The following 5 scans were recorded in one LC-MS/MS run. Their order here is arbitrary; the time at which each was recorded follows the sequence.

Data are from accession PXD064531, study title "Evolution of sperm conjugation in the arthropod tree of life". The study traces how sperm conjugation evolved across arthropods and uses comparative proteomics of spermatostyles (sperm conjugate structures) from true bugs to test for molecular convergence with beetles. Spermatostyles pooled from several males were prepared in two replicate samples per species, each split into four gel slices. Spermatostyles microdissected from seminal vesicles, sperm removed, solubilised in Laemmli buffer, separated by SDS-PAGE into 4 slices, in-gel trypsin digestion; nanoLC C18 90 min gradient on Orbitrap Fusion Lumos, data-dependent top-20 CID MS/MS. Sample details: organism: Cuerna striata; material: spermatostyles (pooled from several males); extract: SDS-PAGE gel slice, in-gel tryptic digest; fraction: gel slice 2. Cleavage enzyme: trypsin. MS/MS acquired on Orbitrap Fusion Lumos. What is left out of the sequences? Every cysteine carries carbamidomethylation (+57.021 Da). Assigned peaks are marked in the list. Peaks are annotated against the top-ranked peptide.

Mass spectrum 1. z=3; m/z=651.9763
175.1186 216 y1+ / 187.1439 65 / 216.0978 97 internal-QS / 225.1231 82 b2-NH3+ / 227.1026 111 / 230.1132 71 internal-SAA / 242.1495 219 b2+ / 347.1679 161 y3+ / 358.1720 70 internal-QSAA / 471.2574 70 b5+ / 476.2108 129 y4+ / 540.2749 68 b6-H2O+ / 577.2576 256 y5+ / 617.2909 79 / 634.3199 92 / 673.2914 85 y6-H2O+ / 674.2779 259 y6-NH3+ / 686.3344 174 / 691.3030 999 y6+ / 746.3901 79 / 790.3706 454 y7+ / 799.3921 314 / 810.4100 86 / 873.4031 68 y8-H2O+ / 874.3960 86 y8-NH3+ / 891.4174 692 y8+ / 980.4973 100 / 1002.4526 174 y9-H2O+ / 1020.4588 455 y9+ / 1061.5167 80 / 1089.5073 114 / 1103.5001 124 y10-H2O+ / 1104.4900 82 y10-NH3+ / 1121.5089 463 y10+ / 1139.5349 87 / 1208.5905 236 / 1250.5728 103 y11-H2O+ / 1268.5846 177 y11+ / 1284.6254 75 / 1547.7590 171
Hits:
1) IQSAASQFTETVNTEGDR (prob. 0.99)
Retention time: 63.1 min

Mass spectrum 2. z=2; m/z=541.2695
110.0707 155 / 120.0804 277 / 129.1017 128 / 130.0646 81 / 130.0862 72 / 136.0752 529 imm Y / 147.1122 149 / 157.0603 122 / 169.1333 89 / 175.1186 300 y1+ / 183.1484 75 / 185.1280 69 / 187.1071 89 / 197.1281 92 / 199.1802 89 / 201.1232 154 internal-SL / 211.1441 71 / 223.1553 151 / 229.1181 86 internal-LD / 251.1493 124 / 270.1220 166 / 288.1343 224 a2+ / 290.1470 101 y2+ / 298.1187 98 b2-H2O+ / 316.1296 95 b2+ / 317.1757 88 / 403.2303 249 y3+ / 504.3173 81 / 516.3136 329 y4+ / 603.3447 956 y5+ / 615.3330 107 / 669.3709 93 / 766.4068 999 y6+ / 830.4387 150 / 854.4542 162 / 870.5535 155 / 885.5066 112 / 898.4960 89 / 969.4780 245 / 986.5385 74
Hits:
1) EWYSLLDR (prob. 0.99)
Retention time: 86.9 min

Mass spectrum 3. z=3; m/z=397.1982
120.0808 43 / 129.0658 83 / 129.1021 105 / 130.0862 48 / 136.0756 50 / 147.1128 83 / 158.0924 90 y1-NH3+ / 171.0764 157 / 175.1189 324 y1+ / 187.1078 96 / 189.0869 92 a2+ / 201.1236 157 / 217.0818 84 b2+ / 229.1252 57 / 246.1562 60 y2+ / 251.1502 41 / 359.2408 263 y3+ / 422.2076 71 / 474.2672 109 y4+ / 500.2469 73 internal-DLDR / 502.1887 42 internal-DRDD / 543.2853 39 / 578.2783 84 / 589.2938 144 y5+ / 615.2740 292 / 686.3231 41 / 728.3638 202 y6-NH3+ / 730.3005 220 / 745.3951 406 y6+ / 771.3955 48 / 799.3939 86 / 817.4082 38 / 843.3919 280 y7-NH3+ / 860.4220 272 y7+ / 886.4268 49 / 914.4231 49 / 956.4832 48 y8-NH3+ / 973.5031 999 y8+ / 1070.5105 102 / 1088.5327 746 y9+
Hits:
1) TDLDRDDLAR (prob. 0.99)
Retention time: 40.8 min

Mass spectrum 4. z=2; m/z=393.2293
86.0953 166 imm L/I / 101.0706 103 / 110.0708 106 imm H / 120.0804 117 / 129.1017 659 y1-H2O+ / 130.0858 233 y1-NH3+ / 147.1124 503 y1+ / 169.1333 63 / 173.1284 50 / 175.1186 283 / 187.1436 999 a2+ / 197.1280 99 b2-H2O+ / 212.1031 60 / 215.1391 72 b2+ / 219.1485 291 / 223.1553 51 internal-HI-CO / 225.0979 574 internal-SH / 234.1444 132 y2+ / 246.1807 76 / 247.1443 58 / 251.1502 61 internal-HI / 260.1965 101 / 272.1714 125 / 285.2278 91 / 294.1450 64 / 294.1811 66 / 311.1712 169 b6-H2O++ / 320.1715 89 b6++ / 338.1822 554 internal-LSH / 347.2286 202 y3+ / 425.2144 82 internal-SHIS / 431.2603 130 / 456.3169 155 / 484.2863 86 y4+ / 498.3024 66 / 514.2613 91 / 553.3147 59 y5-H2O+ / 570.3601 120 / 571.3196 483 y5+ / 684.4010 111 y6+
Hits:
1) TLSHISK (prob. 0.99)
Retention time: 24.1 min

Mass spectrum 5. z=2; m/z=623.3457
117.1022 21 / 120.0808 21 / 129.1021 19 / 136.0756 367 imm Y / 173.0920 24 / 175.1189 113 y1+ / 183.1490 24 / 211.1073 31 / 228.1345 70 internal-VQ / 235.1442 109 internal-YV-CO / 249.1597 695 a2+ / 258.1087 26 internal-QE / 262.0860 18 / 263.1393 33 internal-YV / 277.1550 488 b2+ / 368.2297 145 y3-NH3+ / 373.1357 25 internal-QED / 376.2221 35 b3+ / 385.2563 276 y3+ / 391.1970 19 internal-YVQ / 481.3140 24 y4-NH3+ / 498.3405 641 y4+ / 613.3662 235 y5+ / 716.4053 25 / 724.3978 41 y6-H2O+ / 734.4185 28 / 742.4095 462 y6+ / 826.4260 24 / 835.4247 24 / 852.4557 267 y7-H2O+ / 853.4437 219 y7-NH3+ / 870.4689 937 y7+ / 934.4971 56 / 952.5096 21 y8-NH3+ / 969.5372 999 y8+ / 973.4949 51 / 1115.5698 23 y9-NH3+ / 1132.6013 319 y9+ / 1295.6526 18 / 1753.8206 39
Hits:
1) IYVQEDLPIR (prob. 0.99)
Retention time: 73.1 min